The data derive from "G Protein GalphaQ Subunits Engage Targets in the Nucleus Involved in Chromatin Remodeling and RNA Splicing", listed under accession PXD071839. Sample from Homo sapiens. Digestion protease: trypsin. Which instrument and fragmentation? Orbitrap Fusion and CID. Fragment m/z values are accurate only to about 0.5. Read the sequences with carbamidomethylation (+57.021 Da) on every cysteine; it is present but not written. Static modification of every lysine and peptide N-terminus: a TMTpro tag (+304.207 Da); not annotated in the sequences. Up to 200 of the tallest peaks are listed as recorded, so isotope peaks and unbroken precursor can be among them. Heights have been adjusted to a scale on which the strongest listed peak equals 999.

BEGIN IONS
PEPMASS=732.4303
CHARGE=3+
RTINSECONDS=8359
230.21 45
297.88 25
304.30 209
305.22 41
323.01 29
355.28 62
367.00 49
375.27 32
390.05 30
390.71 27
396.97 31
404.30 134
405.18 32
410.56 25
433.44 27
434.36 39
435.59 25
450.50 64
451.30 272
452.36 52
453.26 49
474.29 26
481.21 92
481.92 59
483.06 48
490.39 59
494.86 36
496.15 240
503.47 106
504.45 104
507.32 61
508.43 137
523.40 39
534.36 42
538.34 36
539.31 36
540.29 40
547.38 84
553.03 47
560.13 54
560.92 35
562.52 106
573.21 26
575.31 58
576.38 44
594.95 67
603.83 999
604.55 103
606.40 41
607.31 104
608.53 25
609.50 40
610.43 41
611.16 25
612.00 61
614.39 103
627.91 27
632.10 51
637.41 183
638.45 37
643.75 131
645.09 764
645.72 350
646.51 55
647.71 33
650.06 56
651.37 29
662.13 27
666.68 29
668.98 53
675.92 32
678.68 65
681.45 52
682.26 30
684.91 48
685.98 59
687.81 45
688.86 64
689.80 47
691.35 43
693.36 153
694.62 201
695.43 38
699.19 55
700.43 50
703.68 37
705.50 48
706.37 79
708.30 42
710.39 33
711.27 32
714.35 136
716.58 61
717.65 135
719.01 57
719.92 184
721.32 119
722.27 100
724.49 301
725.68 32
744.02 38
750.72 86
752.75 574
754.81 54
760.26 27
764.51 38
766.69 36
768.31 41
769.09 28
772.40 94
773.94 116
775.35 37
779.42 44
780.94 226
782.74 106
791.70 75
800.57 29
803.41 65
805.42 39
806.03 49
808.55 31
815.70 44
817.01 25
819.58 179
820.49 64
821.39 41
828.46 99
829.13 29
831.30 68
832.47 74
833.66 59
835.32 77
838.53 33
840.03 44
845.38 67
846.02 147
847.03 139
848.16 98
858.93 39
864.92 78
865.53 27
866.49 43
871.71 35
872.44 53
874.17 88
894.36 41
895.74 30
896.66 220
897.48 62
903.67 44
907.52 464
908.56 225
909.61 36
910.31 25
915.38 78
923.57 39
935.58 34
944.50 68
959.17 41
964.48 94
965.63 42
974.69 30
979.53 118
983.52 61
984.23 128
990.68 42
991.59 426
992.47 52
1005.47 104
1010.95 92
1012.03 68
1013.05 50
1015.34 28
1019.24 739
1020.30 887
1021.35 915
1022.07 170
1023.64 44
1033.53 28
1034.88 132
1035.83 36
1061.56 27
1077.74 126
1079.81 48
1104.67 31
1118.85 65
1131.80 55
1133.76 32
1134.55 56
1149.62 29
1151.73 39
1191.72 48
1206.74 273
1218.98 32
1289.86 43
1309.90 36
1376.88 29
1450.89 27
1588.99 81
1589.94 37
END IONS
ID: VVFAADGILWPDKR
Estimated confidence: 0.99
PTMs: only the fixed ones; Protein match: Procollagen-lysine,2-oxoglutarate 5-dioxygenase 2 (PLOD2, O00469); Observed mass: 2194.269 Da; Stretches of unproven order: V2-F3, A5-D6, P11-D12
Annotation:
m/z 304.30: y2²⁺
m/z 404.30: b1
m/z 405.18: b1 iso1
m/z 503.47: b2 or y5²⁺
m/z 607.31: y2
m/z 645.09: y8²⁺
m/z 693.36: y9-H2O²⁺ or a4
m/z 721.32: b4
m/z 773.94: y11²⁺
m/z 819.58: y4
m/z 820.49: y4 iso1
m/z 896.66: y13²⁺
m/z 907.52: b6
m/z 908.56: b6 iso1
m/z 964.48: b7
m/z 965.63: b7 iso1
m/z 1005.47: y5
m/z 1010.95: b13²⁺
m/z 1077.74: b8
m/z 1376.88: b10
m/z 1588.99: b12
m/z 1589.94: b12 iso1